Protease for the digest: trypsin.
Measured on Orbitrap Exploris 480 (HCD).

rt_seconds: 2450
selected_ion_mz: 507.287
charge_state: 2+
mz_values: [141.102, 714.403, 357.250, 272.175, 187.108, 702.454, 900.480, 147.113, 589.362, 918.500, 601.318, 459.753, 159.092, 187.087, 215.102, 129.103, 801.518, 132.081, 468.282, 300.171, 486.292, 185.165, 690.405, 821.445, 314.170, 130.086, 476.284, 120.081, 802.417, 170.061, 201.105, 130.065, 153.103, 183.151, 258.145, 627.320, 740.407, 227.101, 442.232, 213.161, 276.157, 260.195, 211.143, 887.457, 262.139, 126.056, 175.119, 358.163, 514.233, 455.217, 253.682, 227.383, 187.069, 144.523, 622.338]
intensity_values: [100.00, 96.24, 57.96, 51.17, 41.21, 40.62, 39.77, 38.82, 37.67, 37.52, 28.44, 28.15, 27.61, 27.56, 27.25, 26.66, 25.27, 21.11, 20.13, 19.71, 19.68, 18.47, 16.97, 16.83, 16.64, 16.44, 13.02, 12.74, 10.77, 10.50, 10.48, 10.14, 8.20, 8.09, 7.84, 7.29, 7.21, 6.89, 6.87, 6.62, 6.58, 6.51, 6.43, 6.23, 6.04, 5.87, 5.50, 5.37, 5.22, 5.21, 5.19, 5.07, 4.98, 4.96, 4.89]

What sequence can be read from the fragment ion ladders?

Precursor at m/z 507.287 and 2+, hence neutral mass 1012.559 Da.

y ladder, read from the C-terminal end, beginning with water plus a proton (19.018):
y1 147.113: +128.095 = K
y2 260.195: +113.082 = L/I
y3 357.250: +97.055 = P
y4 486.292: +129.042 = E
y5 601.318: +115.026 = D
y6 714.403: +113.085 = L/I
y7 900.480: +186.077 = W
Subtract the last y ion from the whole peptide (MH+): 113.09 = L/I

So the match is LWLDEPLK, and its mass works out to 1012.559 Da. These steps cannot tell L from I.

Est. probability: 99%
Explained peaks: {"y1-18": 129.103, "y1-17": 130.086, "y1": 147.113, "immonium W": 159.092, "y2": 260.195, "a2": 272.175, "b2": 300.171, "y3": 357.250, "internal LDE": 358.163, "y7-17^2+": 442.232, "internal LDEP": 455.217, "y4-18": 468.282, "y4": 486.292, "y5": 601.318, "y6": 714.403, "y7": 900.480}